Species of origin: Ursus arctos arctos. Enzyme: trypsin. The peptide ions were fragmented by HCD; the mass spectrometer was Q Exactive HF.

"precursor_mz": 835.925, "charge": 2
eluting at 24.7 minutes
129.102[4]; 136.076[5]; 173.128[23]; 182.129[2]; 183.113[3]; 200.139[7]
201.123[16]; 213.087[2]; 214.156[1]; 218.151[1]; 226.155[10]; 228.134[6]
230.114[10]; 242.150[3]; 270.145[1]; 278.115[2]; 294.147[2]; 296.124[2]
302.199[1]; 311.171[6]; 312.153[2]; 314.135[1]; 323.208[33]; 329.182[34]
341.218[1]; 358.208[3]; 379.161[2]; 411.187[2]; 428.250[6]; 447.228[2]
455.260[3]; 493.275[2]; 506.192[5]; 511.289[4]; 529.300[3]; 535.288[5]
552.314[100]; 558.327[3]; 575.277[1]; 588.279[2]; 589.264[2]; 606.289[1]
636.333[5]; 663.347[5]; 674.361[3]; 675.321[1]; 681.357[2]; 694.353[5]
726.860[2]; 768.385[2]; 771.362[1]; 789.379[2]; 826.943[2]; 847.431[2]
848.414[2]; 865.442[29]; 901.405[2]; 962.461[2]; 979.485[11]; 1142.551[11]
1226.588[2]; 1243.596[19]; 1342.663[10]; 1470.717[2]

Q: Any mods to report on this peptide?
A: Nope.

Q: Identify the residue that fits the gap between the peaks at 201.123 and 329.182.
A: Subtraction gives 128.059, which matches the residue mass of glutamine (Q) (128.059).

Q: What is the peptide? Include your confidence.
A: SIQVTYNPSEPPKPN
Confidence in the match: very high, 99%

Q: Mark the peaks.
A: y2 +PN (230.114); y3 +K (358.208); y4 +P (455.260); y5 +P (552.314); y6 +E (681.357); y7 +S (768.385); y8 +P (865.442); y9 +N (979.485); y10 +Y (1142.551); y11 +T (1243.596); y12 +V (1342.663); y13 +Q (1470.717); b2 +SI (201.123); b3 +Q (329.182); b4 +V (428.250); b5 +T (529.300); y2-NH3 (213.087); y5-NH3 (535.288); y6-H2O (663.347); y8-H2O (847.431); y8-NH3 (848.414); y9-NH3 (962.461); y13-H2O 2+ (726.860); b2-H2O (183.113); b3-H2O (311.171); b3-NH3 (312.153); b5-H2O (511.289); b7-NH3 (789.379); a2 (173.128); int. QV-CO (200.139); int. IQ-CO (214.156); int. PK (226.155); int. QV (228.134); int. IQ (242.150); int. YN (278.115); int. PSE-H2O (296.124); int. PSE (314.135); int. PPK (323.208); int. IQV (341.218); int. TYN (379.161); int. PSEP (411.187); int. PSEPPK (636.333); Y immonium (136.076)